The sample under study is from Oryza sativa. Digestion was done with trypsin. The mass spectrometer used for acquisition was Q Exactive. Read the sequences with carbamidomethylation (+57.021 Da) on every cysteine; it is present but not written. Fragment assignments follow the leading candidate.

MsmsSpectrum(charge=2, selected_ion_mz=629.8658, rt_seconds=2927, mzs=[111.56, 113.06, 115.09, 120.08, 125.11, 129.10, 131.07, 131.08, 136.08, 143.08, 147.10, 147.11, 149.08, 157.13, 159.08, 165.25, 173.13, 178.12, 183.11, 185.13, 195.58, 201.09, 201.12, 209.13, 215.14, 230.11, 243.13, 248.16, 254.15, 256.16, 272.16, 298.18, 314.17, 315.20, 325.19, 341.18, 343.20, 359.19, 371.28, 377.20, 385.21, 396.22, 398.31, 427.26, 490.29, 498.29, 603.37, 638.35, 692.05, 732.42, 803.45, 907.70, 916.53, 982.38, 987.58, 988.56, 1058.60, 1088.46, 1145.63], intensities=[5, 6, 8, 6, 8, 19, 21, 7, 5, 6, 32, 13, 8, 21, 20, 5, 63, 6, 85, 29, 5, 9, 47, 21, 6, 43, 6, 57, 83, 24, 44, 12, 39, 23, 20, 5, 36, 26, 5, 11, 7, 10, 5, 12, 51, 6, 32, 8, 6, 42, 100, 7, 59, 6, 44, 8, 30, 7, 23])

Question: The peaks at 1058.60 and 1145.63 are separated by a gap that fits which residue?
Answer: The two peaks differ by 87.03; this matches serine (S), residue mass 87.03.

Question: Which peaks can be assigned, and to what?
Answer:
147.11	y1 +K
248.16	y2 +T
377.20	y3 +E
490.29	y4 +L
603.37	y5 +I
732.42	y6 +E
803.45	y7 +A
916.53	y8 +L
987.58	y9 +A
1058.60	y10 +A
1145.63	y11 +S
201.12	b2 +LS
272.16	b3 +A
343.20	b4 +A
129.10	y1-18
359.19	y3-18
183.11	b2-18
254.15	b3-18
325.19	b4-18
638.35	b7-18
173.13	a2
315.20	a4
115.09	int AA-28
131.08	int SA-28
143.08	int AA
157.13	int AL-28
159.08	int SA
185.13	int AL
201.09	int AE
215.14	int EI-28
230.11	int SAA
243.13	int EI
256.16	int AAL
314.17	int LAE
385.21	int ALAE
427.26	int LAEI

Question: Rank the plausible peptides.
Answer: {"LSAALAEILETK": "confident"}